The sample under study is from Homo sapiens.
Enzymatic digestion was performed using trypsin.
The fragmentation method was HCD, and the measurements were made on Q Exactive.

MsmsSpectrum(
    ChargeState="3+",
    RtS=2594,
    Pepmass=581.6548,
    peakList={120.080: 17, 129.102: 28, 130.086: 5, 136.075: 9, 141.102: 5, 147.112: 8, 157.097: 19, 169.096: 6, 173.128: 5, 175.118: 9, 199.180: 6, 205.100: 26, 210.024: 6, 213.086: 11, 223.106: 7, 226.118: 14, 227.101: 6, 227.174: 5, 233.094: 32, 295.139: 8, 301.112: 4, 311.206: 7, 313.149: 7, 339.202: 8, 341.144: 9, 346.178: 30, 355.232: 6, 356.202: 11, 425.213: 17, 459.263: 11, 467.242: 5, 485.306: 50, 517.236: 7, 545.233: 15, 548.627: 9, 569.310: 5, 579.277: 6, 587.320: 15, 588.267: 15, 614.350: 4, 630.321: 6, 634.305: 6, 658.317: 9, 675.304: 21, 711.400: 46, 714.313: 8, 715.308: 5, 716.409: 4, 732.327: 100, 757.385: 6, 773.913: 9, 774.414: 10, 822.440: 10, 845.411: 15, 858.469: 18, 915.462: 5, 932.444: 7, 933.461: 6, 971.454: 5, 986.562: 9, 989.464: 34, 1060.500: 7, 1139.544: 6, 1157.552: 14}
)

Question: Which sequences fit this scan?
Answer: VPDQGFIKFPEPGAIK
Probability: 99%

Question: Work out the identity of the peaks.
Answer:
147.112  y1
485.306  y5
614.350  y6
711.400  y7
356.202  y7²⁺
858.469  y8
986.562  y9
773.913  y14²⁺
822.440  y15²⁺
548.627  y15³⁺
757.385  b7
129.102  y1-H2O
130.086  y1-NH3
226.118  int(PGA)
301.112  int(DQG)
339.202  int(PGAI)
341.144  int(PDQ)
545.233  int(PDQGF)
658.317  int(PDQGFI)
120.080  imm(F)
774.414  y14²⁺ 13C
Apparently also in the isolation window: TMLLQPAGSLGSYSYR [z=3] - y1 175.118, b2 233.094, b3 346.178, y3 425.213, b4 459.263, b5 587.320, y5 675.304, y6 732.327, y7 845.411, y8 932.444, y9 989.464, y10 1060.500, y11 1157.552